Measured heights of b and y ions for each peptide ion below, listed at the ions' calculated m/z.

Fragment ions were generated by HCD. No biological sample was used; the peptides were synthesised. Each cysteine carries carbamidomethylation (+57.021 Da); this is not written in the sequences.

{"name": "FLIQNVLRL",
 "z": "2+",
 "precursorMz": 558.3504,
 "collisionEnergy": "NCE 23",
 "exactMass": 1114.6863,
 "moz": [132.102,261.160,288.203,371.732,374.244,401.287,428.274,484.816,492.803,500.355,502.302,614.398,616.345,715.414,742.457,828.498,855.541,968.625],
 "relInt": [2,80,19,3,16,20,45,5,43,11,9,43,3,6,80,3,100,7],
 "annotation": ["y1+","b2+","y2+","y6++","b3+","y3+","y7++","y8++","b8++","y4+","b4+","y5+","b5+","b6+","y6+","b7+","y7+","y8+"]}

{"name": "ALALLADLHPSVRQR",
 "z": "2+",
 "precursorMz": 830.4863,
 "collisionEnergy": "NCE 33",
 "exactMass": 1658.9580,
 "moz": [175.119,185.128,256.166,303.178,369.250,440.249,459.279,482.334,496.791,554.305,646.365,668.398,702.907,738.426,742.432,743.430,879.491,918.541,992.575,1178.639],
 "relInt": [26,11,23,7,15,6,4,4,100,7,4,7,5,7,24,5,7,6,9,7],
 "annotation": ["y1+","b2+","b3+","y2+","b4+","y7++","y3+","b5+","y8++","y9++","y11++","b7+","y12++","y13++","y6+","b14++","y7+","b9+","y8+","y10+"]}

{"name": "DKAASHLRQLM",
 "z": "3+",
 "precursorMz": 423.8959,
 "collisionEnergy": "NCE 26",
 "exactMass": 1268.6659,
 "moz": [150.058,244.129,263.142,305.651,315.166,362.193,399.226,440.243,442.742,473.235,478.261,504.273,513.779,547.302,560.815,577.827,610.294,660.386,797.445,884.477],
 "relInt": [20,7,3,8,3,2,11,4,11,2,15,14,100,19,22,5,5,21,2,2],
 "annotation": ["y1+","b2+","y2+","b6++","b3+","b7++","y6++","b8++","y7++","b5+","y8++","b9++","y9++","y4+","b10++","y10++","b6+","y5+","y6+","y7+"]}

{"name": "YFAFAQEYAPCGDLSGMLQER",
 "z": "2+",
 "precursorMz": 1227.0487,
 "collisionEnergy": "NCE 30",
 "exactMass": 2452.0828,
 "moz": [175.119,304.162,311.139,382.176,432.220,529.245,545.304,600.282,681.811,728.340,733.366,820.398,857.383,933.482,1020.446,1105.531,1265.561,1362.614,1433.651,1596.714,1725.757],
 "relInt": [5,3,18,29,6,5,7,7,7,3,8,8,7,18,3,6,6,100,30,15,3],
 "annotation": ["y1+","y2+","b2+","b3+","y3+","b4+","y4+","b5+","y12++","b6+","y6+","y7+","b7+","y8+","b8+","y10+","y11+","y12+","y13+","y14+","y15+"]}

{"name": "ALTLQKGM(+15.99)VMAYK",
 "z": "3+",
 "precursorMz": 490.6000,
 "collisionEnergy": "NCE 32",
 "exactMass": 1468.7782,
 "moz": [147.113,185.128,286.176,310.176,381.213,472.241,512.254,536.270,592.812,611.322,643.336,758.358,815.379,943.474,1071.533],
 "relInt": [91,100,18,57,33,39,33,36,39,97,85,6,66,46,14],
 "annotation": ["y1+","b2+","b3+","y2+","y3+","y8++","y4+","y9++","y10++","y5+","y11++","y6+","y7+","y8+","y9+"]}